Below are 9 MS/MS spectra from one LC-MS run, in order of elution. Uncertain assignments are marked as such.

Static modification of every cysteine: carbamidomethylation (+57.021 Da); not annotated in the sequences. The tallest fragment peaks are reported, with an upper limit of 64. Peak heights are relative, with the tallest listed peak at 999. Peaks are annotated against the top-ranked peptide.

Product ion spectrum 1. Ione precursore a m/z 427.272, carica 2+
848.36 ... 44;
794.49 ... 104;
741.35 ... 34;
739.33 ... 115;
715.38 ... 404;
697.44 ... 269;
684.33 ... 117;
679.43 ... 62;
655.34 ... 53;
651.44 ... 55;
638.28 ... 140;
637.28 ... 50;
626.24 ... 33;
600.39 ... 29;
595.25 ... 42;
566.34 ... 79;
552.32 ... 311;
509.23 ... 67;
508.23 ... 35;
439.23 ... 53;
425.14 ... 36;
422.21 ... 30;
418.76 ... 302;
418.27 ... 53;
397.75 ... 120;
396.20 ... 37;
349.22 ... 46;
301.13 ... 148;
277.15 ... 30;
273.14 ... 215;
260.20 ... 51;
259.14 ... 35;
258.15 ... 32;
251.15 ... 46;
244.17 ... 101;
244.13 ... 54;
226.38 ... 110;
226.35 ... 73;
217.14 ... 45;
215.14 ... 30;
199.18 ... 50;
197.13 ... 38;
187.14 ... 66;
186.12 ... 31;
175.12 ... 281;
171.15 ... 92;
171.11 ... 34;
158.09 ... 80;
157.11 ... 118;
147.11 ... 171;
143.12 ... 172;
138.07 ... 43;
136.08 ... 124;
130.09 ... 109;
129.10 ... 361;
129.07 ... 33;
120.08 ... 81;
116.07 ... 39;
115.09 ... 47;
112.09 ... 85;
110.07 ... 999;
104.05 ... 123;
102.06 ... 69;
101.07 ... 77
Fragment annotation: y1 +R (175.12) | y5 (600.39) | y6 +P (697.44) | y6 2+ (349.22) | b5 (566.34) | b6 +L (679.43) | y1-H2O (157.11) | y1-NH3 (158.09) | a6 (651.44) | p-H2O 2+ (418.27) | p-NH3 2+ (418.76) | imm(Q) (101.07) | imm(R-NH3) (112.09)
Possible peptides:
  RPLAQLR - 0.95
Intensity explained: 22%; Cleavages seen: 4 of 6

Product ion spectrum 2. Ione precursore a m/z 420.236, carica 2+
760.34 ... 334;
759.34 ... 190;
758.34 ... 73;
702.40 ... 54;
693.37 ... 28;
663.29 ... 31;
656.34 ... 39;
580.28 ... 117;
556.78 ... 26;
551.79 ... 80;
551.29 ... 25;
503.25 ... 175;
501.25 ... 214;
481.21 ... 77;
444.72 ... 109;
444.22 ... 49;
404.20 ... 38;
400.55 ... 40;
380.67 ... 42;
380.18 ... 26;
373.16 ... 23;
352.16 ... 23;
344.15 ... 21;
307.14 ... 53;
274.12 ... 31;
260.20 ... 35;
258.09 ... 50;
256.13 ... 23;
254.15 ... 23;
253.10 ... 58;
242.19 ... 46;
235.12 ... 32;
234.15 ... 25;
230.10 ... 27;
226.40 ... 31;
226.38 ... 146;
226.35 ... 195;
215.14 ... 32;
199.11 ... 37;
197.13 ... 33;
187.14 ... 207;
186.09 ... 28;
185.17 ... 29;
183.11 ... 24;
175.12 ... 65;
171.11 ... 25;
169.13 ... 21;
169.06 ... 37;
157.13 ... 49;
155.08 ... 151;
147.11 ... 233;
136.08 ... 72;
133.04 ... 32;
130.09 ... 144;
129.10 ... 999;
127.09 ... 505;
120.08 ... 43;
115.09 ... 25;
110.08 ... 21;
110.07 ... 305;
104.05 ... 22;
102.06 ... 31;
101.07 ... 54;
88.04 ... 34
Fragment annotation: y1 +K (147.11) | y6 (702.40) | b2 +HD (253.10) | b4 +LD (481.21) | b6 +LV (693.37) | y1-H2O (129.10) | y1-NH3 (130.09) | imm(D) (88.04) | imm(H) (110.07)
Possible peptides:
  HDLDLVK - 0.55
  HDLDVLK - 0.30
  another sequence or form - 0.15
The peaks leave doubt about the order of one residue pair.
Likely co-fragmented peptide: GPTIKPCPPCK [z=3] - b2 (155.08) | b3 (256.13) | y3 (404.20) | y4 (501.25) | y6 (758.34)

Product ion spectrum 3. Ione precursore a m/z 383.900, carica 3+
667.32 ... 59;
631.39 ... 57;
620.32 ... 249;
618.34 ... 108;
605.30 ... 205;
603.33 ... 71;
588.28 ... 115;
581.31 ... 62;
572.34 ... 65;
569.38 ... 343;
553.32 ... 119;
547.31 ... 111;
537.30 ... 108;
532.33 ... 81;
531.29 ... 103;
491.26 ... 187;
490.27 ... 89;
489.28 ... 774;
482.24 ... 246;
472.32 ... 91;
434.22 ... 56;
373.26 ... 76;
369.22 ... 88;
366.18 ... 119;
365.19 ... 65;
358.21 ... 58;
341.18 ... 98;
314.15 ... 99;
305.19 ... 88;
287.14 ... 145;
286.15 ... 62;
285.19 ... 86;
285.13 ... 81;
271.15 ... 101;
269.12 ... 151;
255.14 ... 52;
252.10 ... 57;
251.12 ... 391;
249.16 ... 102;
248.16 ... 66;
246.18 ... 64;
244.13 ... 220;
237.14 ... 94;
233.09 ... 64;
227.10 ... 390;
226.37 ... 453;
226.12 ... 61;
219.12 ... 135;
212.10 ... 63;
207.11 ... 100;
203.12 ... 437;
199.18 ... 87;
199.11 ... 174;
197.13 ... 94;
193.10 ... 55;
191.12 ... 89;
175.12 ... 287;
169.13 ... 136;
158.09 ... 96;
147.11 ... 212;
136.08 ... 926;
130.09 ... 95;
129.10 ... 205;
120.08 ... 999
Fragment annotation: y1 +R (175.12) | y3 +VV (373.26) | y4 +V (472.32) | y5 +P (569.38) | y5 2+ (285.19) | b2 +RN (271.15) | b4 +PN (482.24) | b5 +V (581.31) | y1-NH3 (158.09) | a5 (553.32)
Possible peptides:
  RNPNVPVVVR - 0.90
Intensity explained: 14%; Cleavages seen: 6 of 9

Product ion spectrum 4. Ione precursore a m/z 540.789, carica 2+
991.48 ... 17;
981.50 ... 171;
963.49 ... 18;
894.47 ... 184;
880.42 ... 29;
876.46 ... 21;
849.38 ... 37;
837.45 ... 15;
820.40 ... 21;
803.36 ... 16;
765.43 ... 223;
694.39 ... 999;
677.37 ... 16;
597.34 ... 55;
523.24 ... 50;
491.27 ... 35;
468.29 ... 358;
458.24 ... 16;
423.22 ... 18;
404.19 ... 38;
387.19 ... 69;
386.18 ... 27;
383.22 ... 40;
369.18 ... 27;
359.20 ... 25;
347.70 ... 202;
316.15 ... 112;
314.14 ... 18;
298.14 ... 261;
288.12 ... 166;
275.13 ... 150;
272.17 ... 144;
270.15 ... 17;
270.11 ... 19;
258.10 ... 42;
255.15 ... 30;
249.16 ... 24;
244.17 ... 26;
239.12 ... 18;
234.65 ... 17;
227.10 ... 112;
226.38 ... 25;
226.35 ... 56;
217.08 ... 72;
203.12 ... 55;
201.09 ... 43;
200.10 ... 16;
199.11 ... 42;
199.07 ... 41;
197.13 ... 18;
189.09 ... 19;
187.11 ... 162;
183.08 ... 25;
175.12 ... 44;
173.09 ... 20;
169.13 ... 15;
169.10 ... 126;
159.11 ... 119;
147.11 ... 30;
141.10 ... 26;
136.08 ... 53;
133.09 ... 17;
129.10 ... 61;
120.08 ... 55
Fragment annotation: y1 +R (175.12) | y2 +P (272.17) | y4 +PV (468.29) | y5 +E (597.34) | y6 +P (694.39) | y6 2+ (347.70) | y7 +A (765.43) | y7 2+ (383.22) | y8 +E (894.47) | y9 +S (981.50) | b2 +VS (187.11) | b3 +E (316.15) | b4 +A (387.19) | y2-NH3 (255.15) | y6-NH3 (677.37) | y8-H2O (876.46) | y9-H2O (963.49) | b2-H2O (169.10) | b3-H2O (298.14) | b4-H2O (369.18) | a2 (159.11) | internal-PV-CO (169.13) | internal-EA-CO (173.09) | internal-EA-H2O (183.08) | internal-SE-CO (189.09) | internal-PV (197.13) | internal-SE-H2O (199.07) | internal-PE-CO (199.11) | internal-EA (201.09) | internal-SE (217.08) | internal-PE (227.10) | internal-SEA-H2O (270.11) | internal-SEA (288.12) | internal-PEPV (423.22)
Possible peptides:
  VSEAPEPVPR - 0.99
Intensity explained: 79%; Cleavages seen: 8 of 9

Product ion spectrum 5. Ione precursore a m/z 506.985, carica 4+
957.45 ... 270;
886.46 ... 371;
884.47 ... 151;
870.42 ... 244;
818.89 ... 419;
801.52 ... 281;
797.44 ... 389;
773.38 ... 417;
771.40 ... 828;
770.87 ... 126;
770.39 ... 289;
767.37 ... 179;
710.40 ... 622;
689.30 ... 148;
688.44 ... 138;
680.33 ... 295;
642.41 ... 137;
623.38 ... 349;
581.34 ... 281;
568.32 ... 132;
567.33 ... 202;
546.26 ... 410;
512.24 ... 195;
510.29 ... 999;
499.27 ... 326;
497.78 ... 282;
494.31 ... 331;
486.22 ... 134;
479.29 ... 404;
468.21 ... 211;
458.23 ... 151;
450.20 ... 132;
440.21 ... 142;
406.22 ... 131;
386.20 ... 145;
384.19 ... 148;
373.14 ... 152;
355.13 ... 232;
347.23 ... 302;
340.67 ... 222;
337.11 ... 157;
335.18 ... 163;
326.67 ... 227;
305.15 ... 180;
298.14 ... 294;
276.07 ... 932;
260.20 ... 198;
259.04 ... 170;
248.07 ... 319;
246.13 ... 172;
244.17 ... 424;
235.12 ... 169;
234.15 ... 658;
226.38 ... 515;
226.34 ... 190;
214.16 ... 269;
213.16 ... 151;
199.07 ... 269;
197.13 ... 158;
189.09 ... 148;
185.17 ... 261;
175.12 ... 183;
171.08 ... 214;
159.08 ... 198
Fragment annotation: y2 +LK (260.20) | y4 +PH (494.31) | y5 +S (581.34) | y7 +CE (870.42) | y8 +S (957.45) | y14 2+ (818.89) | y14 3+ (546.26) | b2 +DC (276.07) | a2 (248.07)
Possible peptides:
  DCLPEREPASCESPHLK - 0.90
Intensity explained: 19%; Cleavages seen: 7 of 16

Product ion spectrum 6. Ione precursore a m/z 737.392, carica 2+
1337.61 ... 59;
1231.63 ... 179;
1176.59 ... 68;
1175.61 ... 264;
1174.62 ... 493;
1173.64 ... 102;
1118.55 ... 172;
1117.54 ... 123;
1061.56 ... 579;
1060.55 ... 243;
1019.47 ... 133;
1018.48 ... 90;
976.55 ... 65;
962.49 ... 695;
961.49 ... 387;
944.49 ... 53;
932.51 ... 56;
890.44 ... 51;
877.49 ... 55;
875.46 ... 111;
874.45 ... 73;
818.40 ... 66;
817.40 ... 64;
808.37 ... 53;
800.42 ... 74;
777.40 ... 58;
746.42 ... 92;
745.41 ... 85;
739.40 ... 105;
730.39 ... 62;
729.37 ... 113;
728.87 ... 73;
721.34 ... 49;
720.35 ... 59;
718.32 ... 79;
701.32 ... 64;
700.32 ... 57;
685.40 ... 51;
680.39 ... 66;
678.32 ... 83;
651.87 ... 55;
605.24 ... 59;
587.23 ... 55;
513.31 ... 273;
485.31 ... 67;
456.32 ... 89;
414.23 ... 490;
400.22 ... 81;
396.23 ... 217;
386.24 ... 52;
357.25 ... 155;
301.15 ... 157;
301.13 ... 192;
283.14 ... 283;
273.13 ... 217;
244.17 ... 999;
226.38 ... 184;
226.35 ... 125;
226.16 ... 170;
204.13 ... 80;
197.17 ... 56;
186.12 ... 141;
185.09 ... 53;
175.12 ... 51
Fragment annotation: y2 +PK (244.17) | y3 +L (357.25) | y4 +V (456.32) | y7 +SSD (745.41) | y8 +E (874.45) | y9 +S (961.49) | y10 +V (1060.55) | y11 +L (1173.64) | b3 +DGK (301.15) | b4 +L (414.23) | b5 +V (513.31) | b10 (1018.48) | b11 +V (1117.54) | y2-H2O (226.16) | b3-H2O (283.14) | b4-H2O (396.23) | a4 (386.24) | a5 (485.31) | internal-GK (186.12)
Possible peptides:
  DGKLVSESSDVLPK - 0.99
Intensity explained: 43%; Cleavages seen: 8 of 13

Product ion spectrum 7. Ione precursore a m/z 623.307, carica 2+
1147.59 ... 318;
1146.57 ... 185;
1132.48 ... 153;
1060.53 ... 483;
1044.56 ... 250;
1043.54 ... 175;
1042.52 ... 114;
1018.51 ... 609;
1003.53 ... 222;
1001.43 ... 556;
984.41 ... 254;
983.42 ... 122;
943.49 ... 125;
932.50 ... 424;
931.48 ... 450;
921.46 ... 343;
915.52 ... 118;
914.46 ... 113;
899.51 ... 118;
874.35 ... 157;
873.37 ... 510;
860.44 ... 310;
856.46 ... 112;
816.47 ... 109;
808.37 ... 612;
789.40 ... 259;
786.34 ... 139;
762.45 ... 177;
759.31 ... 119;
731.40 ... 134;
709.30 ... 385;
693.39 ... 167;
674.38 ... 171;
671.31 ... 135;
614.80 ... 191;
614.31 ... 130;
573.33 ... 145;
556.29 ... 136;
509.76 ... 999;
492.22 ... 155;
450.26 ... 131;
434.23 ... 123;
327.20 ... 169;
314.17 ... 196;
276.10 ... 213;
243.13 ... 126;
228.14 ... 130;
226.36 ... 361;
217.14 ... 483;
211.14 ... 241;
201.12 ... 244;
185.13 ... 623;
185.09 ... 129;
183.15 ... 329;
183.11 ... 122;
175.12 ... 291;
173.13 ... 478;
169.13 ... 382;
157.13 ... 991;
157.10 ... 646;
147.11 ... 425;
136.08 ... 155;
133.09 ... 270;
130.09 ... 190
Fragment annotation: y1 +R (175.12) | y6 (762.45) | y7 +H (899.51) | y7 2+ (450.26) | p-H2O 2+ (614.31) | p-NH3 2+ (614.80)
Possible peptides:
  CGEHDVLIFR - 0.90
Intensity explained: 6%; Cleavages seen: 3 of 9
Likely co-fragmented peptide: IMQSDDYFAR [z=2] - y4 (556.29) | y5 (671.31) | y6 (786.34) | y7 (873.37) | y8 (1001.43) | y9 (1132.48)

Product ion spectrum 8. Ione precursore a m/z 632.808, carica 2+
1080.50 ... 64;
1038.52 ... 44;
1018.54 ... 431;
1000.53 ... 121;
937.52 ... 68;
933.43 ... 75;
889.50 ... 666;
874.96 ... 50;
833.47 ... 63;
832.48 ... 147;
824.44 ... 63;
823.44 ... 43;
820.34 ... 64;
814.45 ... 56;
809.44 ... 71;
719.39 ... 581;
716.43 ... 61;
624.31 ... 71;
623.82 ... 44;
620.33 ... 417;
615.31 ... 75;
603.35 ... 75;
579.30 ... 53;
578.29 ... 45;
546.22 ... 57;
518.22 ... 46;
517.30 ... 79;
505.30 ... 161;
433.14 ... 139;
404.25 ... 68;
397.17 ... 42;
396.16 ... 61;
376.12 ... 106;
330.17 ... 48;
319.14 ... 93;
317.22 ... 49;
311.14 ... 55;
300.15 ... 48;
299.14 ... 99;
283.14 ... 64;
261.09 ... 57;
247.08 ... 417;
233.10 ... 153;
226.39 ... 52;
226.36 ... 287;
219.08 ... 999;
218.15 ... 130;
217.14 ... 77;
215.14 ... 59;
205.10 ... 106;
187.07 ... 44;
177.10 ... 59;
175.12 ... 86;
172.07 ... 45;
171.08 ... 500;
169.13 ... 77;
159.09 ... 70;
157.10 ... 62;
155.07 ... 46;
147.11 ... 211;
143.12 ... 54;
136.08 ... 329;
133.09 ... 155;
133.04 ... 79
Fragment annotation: y1 +K (147.11) | y2 +A (218.15) | y3 +V (317.22) | y4 +S (404.25) | y5 +T (505.30) | y6 +D (620.33) | y7 +V (719.39) | y8 +L (832.48) | y9 +G (889.50) | y10 +E (1018.54) | b2 +DM (247.08) | b3 +E (376.12) | b4 +G (433.14) | b5 +L (546.22) | y10-H2O (1000.53) | a2 (219.08) | internal-EG (187.07) | internal-ME-CO (233.10) | internal-ME (261.09)
Possible peptides:
  DMEGLVDTSVAK - 0.99
Intensity explained: 56%; Cleavages seen: 10 of 11

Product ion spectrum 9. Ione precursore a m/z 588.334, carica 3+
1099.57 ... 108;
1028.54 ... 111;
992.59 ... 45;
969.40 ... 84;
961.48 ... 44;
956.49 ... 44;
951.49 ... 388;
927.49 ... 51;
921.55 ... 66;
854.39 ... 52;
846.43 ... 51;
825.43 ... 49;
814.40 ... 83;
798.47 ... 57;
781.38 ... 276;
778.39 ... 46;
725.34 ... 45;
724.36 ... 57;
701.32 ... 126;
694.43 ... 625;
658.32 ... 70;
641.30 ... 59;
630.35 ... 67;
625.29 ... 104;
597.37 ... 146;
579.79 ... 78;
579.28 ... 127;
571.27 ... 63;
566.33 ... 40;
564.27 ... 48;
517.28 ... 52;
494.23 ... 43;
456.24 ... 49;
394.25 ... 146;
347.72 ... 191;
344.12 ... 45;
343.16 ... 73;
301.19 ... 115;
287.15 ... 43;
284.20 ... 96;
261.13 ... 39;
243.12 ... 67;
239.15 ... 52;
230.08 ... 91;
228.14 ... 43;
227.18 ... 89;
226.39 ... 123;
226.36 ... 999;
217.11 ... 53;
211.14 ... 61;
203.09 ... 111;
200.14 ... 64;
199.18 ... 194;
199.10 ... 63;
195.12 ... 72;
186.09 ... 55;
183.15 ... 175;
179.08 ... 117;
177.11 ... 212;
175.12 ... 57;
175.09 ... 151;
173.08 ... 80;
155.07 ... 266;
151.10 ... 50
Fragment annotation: y3 +PGK (301.19) | y3 2+ (151.10) | y6 +PAK (597.37) | y7 +P (694.43) | y7 2+ (347.72) | y9 +NL (921.55) | y10 +A (992.59) | b2 +MA (203.09) | b6 (658.32) | b9 +LAN (956.49) | b6-NH3 (641.30) | b8-NH3 (825.43) | a2 (175.09) | internal-LDN (343.16) | internal-PPAK (394.25)
Possible peptides:
  MALDNLLANLPPAKPGK - 0.99
Intensity explained: 26%; Cleavages seen: 8 of 16

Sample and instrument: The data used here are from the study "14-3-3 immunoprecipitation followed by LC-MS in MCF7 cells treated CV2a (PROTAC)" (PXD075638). Biological source: Homo sapiens. Pan-14-3-3 antibody immunoprecipitation from 1 mg lysate on protein A/G magnetic beads, on-bead trypsin digestion, C18 desalting; nanoLC C18 50 cm, 68 min gradient, Orbitrap Exploris 480, DDA HCD positive mode. Experimental condition: strain: MCF7; material: cells; extract: pan-14-3-3 immunoprecipitation. Protein digestion was performed with trypsin. MS2 spectra: HCD, acquired on Orbitrap Exploris 480.